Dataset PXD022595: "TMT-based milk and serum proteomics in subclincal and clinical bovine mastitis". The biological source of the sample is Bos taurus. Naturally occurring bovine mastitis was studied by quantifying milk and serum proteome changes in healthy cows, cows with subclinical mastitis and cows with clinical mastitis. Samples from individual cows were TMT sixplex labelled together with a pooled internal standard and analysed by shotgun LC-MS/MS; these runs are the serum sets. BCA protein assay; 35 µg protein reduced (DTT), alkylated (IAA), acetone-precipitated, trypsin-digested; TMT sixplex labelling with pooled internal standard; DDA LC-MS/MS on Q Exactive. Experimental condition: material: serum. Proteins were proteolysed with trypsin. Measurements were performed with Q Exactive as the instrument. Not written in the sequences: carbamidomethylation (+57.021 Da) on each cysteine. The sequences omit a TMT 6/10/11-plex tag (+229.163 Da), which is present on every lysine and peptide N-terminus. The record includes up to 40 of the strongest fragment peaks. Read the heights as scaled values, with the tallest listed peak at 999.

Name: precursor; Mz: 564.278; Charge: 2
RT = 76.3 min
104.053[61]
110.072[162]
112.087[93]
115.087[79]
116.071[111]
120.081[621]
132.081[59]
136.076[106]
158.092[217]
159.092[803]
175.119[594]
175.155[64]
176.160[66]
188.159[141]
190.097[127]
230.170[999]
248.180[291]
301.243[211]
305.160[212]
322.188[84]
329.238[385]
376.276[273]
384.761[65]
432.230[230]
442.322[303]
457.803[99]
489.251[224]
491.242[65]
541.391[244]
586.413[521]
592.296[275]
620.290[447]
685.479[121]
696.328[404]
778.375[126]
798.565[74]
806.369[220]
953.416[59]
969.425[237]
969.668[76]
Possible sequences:
1) SDGMWFR 99%
Modified residues: only the fixed ones
Monoisotopic mass: 1126.5433 Da
Explained intensity: 59%
Backbone bonds with an ion: 5 of 6
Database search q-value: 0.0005
Source protein: Sushi domain-containing protein (LOC100336868, F1MC45)
Protein positions: 221-227
Protein's organism: Bos taurus
Peak identities:
104.053 immonium M
112.087 immonium R-NH3
120.081 immonium F
158.092 y1-NH3+
159.092 immonium W
175.119 y1+
230.170 cleaved tag
305.160 y2-NH3+
322.188 y2+
432.230 b2+
489.251 b3+
491.242 y3-NH3+
592.296 a4+
620.290 b4+
696.328 y5+
778.375 a5+
806.369 b5+